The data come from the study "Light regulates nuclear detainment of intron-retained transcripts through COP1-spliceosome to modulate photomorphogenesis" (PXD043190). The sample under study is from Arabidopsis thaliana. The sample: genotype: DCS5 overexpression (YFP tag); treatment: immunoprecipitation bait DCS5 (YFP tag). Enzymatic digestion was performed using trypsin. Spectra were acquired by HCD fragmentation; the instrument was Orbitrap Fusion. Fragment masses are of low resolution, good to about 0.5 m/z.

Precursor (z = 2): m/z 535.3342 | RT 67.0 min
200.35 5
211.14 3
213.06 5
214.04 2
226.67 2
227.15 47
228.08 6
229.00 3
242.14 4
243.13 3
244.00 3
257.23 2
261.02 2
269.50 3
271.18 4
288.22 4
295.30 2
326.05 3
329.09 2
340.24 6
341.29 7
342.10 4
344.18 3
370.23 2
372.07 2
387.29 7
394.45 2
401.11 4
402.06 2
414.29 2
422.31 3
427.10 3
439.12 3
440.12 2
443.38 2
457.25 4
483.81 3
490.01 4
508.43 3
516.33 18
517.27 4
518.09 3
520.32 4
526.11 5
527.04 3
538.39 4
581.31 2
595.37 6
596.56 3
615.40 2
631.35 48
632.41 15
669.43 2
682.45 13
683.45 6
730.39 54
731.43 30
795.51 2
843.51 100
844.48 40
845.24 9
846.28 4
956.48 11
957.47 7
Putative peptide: ILIVRYHR
Estimated probability: 0.85
Calculated mass: 1068.6556 Da
Precursor error: -1.7 ppm
Matched intensity: 65%
Cleavages seen: 5 of 7
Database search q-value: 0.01
Neutral mass: 1068.654 Da
Residues the ladder does not order: Y6-R8
Peak annotations:
- b2+, 227.15
- b3+, 340.24
- y3-H2O+, 457.25
- b5+, 595.37
- b5+ M+1, 596.56
- y4+, 631.35
- y4+ M+1, 632.41
- y5+, 730.39
- y5+ M+1, 731.43
- y6+, 843.51
- y6+ M+1, 844.48
- y7+, 956.48
- y7+ M+1, 957.47